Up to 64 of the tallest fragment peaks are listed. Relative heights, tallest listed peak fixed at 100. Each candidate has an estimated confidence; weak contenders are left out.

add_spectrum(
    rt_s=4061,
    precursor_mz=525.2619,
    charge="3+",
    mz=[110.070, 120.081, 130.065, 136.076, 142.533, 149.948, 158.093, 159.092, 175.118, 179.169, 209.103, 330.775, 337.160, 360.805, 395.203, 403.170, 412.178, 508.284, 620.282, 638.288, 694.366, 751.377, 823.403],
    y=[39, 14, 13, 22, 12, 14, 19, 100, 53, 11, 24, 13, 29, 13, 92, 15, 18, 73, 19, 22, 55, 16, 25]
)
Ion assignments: y1 +R = 175.118 | y3 +GY = 395.203 | y4 +L = 508.284 | y5 +W = 694.366 | y6 +E = 823.403 | b2 +AH = 209.103 | b3 +Q = 337.160 | b6 +ATE = 638.288 | b7 +I = 751.377 | y1-17 = 158.093 | b6-18 = 620.282 | imm. H = 110.070 | imm. Y = 136.076 | imm. W = 159.092
Likeliest peptide: AHQATEIEWLGYR (high, 99%)
PTMs: none | Calculated mass: 1572.7685 Da | Error: -2.9 ppm | Explained intensity: 83% | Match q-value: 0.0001 | Source protein: Ermin (CYTIP, A0ABI7Y5G6) | Location: 189-201 | Organism: Felis catus | Precursor neutral mass: 1572.764 Da

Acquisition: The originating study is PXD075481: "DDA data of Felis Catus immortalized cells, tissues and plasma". Sample species: Felis catus. Recorded for this sample: material: brain tissue; health: healthy. The digest was prepared with trypsin. The instrument in this experiment was Q Exactive HF; ions were fragmented by HCD.